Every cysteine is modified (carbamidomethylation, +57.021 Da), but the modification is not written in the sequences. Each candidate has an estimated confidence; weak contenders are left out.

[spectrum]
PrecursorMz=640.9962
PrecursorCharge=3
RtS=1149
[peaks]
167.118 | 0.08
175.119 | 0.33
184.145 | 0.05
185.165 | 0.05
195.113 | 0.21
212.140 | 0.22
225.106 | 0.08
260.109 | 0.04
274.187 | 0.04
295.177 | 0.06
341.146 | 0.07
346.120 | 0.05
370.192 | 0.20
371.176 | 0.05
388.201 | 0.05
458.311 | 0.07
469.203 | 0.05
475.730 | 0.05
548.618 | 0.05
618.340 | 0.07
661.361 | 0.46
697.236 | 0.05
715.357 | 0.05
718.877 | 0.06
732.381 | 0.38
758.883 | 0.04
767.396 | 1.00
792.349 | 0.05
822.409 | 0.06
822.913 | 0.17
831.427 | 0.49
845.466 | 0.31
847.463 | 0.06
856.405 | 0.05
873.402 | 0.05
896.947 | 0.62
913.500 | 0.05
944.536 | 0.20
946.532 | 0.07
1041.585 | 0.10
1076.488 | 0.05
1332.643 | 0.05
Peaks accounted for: no assignments
Likeliest peptide: no reliable match
Precursor neutral mass: 1919.967 Da

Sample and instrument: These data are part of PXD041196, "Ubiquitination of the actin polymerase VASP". The sample analysed here came from Homo sapiens. Myc-VASP immunoprecipitated from HEK293 cells, SDS-PAGE band excised, reduced, alkylated, in-gel digested with ArgC or trypsin, C18 desalted; Easy nLC 1200 with PepMap C18, 45 min gradient, Q Exactive HF DDA top15 HCD. Sample conditions: strain: HEK293; material: immunoprecipitated Myc-VASP gel band; genotype: overexpression of Myc-tagged human VASP; treatment: MG-132; dose: 10 µM; time: 1 h; extract: Myc immunoprecipitation. The digesting enzyme was trypsin. Setup: Q Exactive HF, HCD.